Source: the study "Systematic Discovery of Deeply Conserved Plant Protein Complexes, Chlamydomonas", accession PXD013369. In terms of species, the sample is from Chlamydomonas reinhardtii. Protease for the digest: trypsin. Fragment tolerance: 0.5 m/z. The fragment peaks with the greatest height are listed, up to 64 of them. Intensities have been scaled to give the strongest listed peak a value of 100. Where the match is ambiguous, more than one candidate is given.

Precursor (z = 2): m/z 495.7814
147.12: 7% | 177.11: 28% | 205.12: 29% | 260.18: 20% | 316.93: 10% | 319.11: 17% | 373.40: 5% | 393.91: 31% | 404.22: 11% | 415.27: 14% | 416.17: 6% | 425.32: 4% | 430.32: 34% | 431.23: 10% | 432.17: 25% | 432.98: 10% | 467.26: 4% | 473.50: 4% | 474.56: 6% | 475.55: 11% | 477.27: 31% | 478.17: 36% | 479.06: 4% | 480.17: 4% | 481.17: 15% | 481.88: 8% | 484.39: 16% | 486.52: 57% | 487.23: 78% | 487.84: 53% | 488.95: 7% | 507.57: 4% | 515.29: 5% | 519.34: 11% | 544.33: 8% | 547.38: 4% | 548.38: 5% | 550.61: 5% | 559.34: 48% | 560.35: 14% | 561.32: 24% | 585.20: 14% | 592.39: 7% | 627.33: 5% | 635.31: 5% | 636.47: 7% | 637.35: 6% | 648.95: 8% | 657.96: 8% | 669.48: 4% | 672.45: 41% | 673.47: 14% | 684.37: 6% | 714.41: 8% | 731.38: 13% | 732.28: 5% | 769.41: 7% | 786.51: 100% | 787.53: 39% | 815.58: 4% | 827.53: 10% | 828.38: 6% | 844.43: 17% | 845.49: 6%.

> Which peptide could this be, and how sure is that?
GFNLEGILK
Probability correct: 99%

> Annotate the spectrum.
147.12 y1+ | 177.11 a2+ | 205.12 b2+ | 260.18 y2+ | 319.11 b3+ | 373.40 y3+ | 393.91 y7++ | 404.22 a4+ | 415.27 b4-NH3+ | 430.32 y4+ | 431.23 y4+ isotope | 432.17 b4+ | 432.98 b4+ isotope | 467.26 y8++ | 486.52 precursor-H2O++ | 544.33 b5-NH3+ | 559.34 y5+ | 560.35 y5+ isotope | 561.32 b5+ | 672.45 y6+ | 673.47 y6+ isotope | 714.41 b7-NH3+ | 731.38 b7+ | 732.28 b7+ isotope | 769.41 y7-NH3+ | 786.51 y7+ | 787.53 y7+ isotope | 827.53 b8-NH3+ | 828.38 b8-NH3+ isotope | 844.43 b8+ | 845.49 b8+ isotope